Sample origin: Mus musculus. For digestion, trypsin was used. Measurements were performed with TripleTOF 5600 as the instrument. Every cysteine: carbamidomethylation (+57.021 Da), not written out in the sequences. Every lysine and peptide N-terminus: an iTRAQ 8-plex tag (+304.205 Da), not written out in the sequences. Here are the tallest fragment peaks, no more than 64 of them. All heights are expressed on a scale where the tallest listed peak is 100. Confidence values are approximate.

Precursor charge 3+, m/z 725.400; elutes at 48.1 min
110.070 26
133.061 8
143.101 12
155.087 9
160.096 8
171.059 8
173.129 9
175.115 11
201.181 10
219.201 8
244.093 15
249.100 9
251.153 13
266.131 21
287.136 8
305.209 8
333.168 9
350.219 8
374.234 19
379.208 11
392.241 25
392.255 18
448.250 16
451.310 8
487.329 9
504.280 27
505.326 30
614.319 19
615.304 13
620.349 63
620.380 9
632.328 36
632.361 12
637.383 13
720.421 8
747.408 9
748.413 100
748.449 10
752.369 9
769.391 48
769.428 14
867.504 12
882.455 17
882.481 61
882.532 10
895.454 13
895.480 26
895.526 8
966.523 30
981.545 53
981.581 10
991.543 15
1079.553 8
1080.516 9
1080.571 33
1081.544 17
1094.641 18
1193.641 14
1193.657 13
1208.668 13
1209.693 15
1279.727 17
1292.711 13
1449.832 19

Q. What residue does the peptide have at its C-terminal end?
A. Arginine, written R.

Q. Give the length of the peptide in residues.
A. Residue count: 16.

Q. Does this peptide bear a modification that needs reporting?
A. No modification to report.

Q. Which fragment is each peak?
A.
b4: 748.413
b3: 620.349
y7: 882.481
y8: 981.545
y6: 769.391
y5: 632.328
b7: 1080.571
b2: 505.326
b6: 966.523
y4: 504.280
immonium H: 110.070
b5: 895.480
b1: 392.241
y5-H2O: 614.319
y9: 1094.641
y11: 1279.727
b15-H2O²⁺: 991.543
DQ internal: 244.093
b8: 1193.641
y10: 1208.668
b9: 1292.711
y5-NH3: 615.304
LHQ internal: 379.208
y6-NH3: 752.369
y2-NH3: 287.136
intact tag: 305.209
a4: 720.421
VLH internal: 350.219

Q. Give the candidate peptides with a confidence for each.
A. SIDQFANLVLHQTVER 0.99

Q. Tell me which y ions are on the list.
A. y4, y5, y6, y7, y8, y9, y10 and y11.

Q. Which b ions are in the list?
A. b1, b2, b3, b4, b5, b6, b7, b8 and b9.

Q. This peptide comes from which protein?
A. U6 snRNA-associated Sm-like protein LSm1 (Lsm1, Q8VC85), residues 34 to 49.

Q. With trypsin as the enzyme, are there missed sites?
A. There are none.